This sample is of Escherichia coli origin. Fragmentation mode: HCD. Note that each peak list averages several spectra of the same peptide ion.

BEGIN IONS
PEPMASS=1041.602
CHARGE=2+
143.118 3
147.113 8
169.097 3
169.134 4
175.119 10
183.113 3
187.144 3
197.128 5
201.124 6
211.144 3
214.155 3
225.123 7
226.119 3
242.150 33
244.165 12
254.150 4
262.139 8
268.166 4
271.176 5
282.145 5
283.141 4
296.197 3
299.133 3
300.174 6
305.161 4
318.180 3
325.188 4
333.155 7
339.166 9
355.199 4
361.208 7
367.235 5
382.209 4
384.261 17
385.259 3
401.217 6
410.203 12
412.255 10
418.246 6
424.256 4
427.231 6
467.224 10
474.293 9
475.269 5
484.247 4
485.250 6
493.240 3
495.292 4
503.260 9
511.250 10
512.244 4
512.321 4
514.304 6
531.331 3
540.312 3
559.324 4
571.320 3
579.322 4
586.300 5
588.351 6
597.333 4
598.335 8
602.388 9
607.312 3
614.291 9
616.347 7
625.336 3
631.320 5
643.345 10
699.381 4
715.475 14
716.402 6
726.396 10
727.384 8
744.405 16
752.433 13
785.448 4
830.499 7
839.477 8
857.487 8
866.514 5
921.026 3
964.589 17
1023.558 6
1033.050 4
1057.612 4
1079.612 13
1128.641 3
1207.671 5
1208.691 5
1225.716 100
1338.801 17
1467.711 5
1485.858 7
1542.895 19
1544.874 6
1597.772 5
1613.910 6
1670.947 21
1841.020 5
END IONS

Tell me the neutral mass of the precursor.
Subtract 1.00728 from the m/z and multiply the result by 2: 2081.189 Da.

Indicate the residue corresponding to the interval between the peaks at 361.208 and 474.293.
The peaks are 113.085 apart, matching leucine or isoleucine (L/I) with residue mass 113.084.

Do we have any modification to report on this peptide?
No, there is none to report.

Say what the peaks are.
m/z 147.11: y1
m/z 262.14: y2
m/z 361.21: y3
m/z 474.29: y4
m/z 602.39: y5
m/z 715.48: y6
m/z 830.50: y7
m/z 1057.61: y9
m/z 1225.72: y11
m/z 1338.80: y12
m/z 1485.86: y13
m/z 1542.90: y14
m/z 1613.91: y15
m/z 1670.95: y16
m/z 921.03: y18²⁺
m/z 242.15: b2
m/z 412.26: b4
m/z 540.31: b6
m/z 597.33: b7
m/z 744.41: b8
m/z 857.49: b9
m/z 1208.69: y11-NH3
m/z 225.12: b2-NH3
m/z 282.15: b3-NH3
m/z 579.32: b7-H2O
m/z 726.40: b8-H2O
m/z 727.38: b8-NH3
m/z 839.48: b9-H2O
m/z 214.16: a2
m/z 271.18: a3
m/z 384.26: a4
m/z 512.32: a6
m/z 716.40: a8
m/z 169.10: internal PA
m/z 211.14: internal IP
m/z 283.14: internal PAN
m/z 318.18: internal GFI
m/z 333.16: internal GAGF
m/z 511.25: internal PANLD
m/z 385.26: a4 M+1

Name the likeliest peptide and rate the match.
1. IQGIGAGFIPANLDLKLVDK (0.99)